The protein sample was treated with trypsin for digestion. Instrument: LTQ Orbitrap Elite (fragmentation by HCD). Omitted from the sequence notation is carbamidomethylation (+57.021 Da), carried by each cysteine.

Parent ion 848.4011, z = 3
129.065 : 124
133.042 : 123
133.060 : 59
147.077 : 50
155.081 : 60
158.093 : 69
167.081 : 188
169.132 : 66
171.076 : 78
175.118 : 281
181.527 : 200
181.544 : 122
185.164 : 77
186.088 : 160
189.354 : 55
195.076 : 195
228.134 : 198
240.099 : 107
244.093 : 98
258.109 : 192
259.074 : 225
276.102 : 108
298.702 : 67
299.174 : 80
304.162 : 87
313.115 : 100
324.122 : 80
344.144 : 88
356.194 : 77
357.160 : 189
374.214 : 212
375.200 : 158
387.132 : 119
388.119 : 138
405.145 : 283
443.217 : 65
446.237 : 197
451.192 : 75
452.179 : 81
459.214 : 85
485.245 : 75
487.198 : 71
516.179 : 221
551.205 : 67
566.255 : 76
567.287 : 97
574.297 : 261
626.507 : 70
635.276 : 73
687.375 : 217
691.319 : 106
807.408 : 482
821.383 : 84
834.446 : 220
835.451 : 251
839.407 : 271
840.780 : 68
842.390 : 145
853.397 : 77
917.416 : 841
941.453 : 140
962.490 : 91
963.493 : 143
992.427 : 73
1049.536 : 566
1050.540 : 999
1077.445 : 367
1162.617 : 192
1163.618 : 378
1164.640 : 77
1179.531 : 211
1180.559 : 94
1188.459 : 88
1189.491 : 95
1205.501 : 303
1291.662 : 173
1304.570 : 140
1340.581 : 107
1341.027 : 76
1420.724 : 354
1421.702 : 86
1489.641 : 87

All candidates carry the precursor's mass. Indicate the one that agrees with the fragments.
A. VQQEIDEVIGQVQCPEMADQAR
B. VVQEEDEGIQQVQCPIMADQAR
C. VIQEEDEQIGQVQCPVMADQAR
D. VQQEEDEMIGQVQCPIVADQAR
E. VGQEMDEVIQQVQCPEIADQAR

VQQEIDEVIGQVQCPEMADQAR, option A.

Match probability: 99%
Marked peaks:
175.118  y1
374.214  y3
691.319  y6
917.416  y8
459.214  y8 2+
1077.445  y9
1205.501  y10
1304.570  y11
1489.641  y13
228.134  b2
356.194  b3
842.390  b7
941.453  b8
158.093  y1-NH3
299.174  internal-IGQ
344.144  internal-DEV
387.132  internal-CPE
133.042  C(cam) immonium
Apparently also in the isolation window: QM(+15.99)EQISQFLQAAER, 2+, precursor 847.91. Ions: b2 276.102, y2 304.162, y3 375.200, b3 405.145, y4 446.237, y5 574.297, y6 687.375, y7 834.446, y9 1049.536, y10 1162.617